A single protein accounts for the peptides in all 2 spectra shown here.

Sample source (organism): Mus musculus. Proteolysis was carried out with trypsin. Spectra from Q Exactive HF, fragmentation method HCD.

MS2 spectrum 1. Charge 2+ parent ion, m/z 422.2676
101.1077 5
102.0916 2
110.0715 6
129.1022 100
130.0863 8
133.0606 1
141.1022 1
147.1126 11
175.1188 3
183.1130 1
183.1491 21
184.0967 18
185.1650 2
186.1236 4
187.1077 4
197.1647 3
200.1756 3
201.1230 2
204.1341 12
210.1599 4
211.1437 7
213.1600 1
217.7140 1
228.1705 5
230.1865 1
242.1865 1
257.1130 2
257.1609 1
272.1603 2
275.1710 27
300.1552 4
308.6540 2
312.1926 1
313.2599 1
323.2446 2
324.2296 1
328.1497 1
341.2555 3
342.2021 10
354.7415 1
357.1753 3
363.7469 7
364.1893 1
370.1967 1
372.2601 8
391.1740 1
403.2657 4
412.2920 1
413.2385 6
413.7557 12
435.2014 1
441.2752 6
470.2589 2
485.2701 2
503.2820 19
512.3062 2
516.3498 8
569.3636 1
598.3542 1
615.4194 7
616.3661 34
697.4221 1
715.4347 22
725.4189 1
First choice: KVIK[Succinyl]AGK
Assignment confidence: confident, 99%
Peaks accounted for:
a1	101.1077
y1-H2O	129.1022
y1-NH3	130.0863
y1	147.1126
int VI-CO	185.1650
y2-H2O	186.1236
y2-NH3	187.1077
a2	200.1756
y2	204.1341
b2-H2O	210.1599
b2-NH3	211.1437
int VI	213.1600
b2	228.1705
y3-H2O	257.1609
int K[Succinyl]A-CO	272.1603
y3	275.1710
int K[Succinyl]A	300.1552
b5-NH3(2+)	312.1926
a3	313.2599
b3-H2O	323.2446
b3-NH3	324.2296
b3	341.2555
int IK[Succinyl]	342.2021
int K[Succinyl]AG	357.1753
int IK[Succinyl]A	413.2385
prec-NH3(2+)	413.7557
int IK[Succinyl]AG	470.2589
y4-H2O	485.2701
y4	503.2820
int VIK[Succinyl]A	512.3062
b4	569.3636
y5	616.3661
b6	697.4221
y6	715.4347

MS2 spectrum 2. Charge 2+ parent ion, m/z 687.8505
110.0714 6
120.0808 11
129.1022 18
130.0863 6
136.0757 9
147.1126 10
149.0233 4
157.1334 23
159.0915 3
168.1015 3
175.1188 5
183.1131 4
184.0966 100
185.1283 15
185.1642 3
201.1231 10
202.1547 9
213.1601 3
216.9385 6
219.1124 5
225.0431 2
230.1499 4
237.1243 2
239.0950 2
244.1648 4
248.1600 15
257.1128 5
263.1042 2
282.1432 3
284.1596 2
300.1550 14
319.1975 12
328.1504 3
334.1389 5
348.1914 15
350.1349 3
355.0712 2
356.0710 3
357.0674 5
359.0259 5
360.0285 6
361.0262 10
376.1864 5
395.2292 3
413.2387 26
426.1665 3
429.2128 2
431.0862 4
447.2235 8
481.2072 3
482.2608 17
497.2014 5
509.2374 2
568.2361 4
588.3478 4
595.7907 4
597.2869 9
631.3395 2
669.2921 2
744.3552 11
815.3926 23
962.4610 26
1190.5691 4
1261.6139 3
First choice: IAK[Succinyl]FAFDYATK
Assignment confidence: confident, 99%
Peaks accounted for:
imm F	120.0808
y1-H2O	129.1022
y1-NH3	130.0863
imm Y	136.0757
y1	147.1126
a2	157.1334
b2	185.1283
int FA	219.1124
y2-H2O	230.1499
y2	248.1600
int FD	263.1042
int AK[Succinyl]	300.1550
y3	319.1975
int AFD	334.1389
int K[Succinyl]F-CO	348.1914
int DYA	350.1349
int K[Succinyl]F	376.1864
b3-H2O	395.2292
b3	413.2387
int FDY	426.1665
b7(2+)	447.2235
int FAFD	481.2072
y4	482.2608
int AFDY	497.2014
y9(2+)	595.7907
y5	597.2869
b5	631.3395
y6	744.3552
y7	815.3926
y8	962.4610
y9	1190.5691
y10	1261.6139

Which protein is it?
Isocitrate dehydrogenase [NAD] subunit, mitochondrial (Idh3b, Q91VA7).

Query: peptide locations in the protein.
IAKFAFDYATK (196-206), KVIKAGK (350-356).

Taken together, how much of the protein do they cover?
5% of the protein: 18 of 384 residues.